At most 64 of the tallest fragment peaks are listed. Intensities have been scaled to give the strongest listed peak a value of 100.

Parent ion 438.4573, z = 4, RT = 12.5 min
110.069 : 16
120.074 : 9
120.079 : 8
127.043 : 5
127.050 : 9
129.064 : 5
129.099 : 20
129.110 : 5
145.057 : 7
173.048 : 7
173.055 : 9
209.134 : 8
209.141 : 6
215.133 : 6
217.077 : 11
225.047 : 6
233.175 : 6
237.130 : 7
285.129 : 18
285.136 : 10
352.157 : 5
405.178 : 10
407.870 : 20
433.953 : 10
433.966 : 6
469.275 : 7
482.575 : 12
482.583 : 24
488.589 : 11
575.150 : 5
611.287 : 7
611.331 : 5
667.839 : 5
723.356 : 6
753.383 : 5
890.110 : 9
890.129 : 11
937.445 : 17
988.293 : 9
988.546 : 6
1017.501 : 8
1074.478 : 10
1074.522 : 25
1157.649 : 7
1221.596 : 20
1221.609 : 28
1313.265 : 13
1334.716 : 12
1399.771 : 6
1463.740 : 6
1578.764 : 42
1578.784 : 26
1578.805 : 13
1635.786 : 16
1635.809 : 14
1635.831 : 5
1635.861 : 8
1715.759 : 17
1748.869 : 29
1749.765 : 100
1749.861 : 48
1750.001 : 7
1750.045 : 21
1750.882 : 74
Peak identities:
110.069: immonium H
120.079: immonium F
145.057: a2
173.055: b2
352.157: HVD internal
407.870: y10^3+
433.953: p-H2O^4+
488.589: y12^3+
611.287: y10^2+
667.839: y11^2+
723.356: y6
937.445: y8
1074.522: y9
1221.596: y10
1334.716: y11
1463.740: y12
1578.764: y13
1635.786: y14
ID: DGDEIFHVDM[+15.9949]AKKET
Reliability: very high, 99%
Mods: oxidation on M10
Formula: C74H115N19O28S
Precursor mass error: +6.9 ppm
Intensity explained: 26%
Cleavages seen: 8 of 14
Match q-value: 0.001
From protein: HLA class II histocompatibility antigen, DR alpha chain (HLA-DRA, P01903)
Residues: 52-66
Organism: Homo sapiens
Order taken from the database: V8-D9, M10-T15

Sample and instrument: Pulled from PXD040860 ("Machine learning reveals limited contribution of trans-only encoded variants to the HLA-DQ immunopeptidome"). Derived from Homo sapiens. Experimental condition: run type: fraction series; strain: IHW09075; material: HLA-homozygous B lymphoblastoid cells; medium: RPMI with 15% fetal bovine serum and sodium pyruvate; extract: HLA-DQ-bound peptides (SPVL3 antibody affinity eluate); fraction: RP-HPLC fraction 20. Measurement was carried out with no protease digestion. Tandem mass spectra were obtained on TripleTOF 5600.